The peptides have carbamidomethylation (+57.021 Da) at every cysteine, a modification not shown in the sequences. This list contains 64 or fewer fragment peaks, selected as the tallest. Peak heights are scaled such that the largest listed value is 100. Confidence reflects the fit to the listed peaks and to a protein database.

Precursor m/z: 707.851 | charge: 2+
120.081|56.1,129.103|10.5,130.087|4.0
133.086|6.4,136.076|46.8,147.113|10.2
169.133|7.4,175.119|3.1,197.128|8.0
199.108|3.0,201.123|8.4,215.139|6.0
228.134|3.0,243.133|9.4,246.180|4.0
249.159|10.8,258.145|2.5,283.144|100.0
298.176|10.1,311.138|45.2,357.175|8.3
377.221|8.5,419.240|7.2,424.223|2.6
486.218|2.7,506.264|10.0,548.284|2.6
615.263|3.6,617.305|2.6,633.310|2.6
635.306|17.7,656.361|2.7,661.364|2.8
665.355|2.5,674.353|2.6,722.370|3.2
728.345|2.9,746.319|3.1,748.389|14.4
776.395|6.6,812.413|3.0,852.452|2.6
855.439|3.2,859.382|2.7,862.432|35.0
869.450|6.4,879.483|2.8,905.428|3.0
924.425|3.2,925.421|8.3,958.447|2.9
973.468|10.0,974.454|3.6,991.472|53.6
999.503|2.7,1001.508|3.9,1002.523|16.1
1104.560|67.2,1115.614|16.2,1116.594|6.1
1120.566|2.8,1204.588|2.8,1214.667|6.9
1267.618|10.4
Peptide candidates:
#1 FYLENLEQ[Deamidated]MVK (confidence 0.99)
Modifications: deamidation on Q8 | Chemical formula: C65H99N13O20S | Calculated monoisotopic mass: 1413.6850 Da | Intensity explained: 73% | Backbone bonds with an ion: 10 of 10 | From protein: Nucleolar complex protein 3 homolog (NOC3L, Q8WTT2) | Location: 307-317 | Species: Homo sapiens | Order not shown by the fragments: none
Identified fragments: [(120.081, "Imm-F"), (129.103, "y1-H2O"), (130.087, "y1-NH3"), (136.076, "Imm-Y"), (147.113, "y1"), (215.139, "int LE-CO"), (228.134, "int NL"), (243.133, "int LE"), (246.180, "y2"), (283.144, "a2"), (311.138, "b2"), (357.175, "int LEN"), (377.221, "y3"), (424.223, "b3"), (486.218, "int ENLE"), (506.264, "y4"), (635.306, "y5"), (748.389, "y6"), (862.432, "y7"), (973.468, "y8-H2O"), (974.454, "y8-NH3"), (991.472, "y8"), (1104.560, "y9"), (1267.618, "y10")]

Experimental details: Species of origin: Homo sapiens. Experimental condition: run type: fraction series; strain: HEK293; material: cells; fraction: 09. Digestion was done with trypsin. The peptide ions were fragmented by HCD.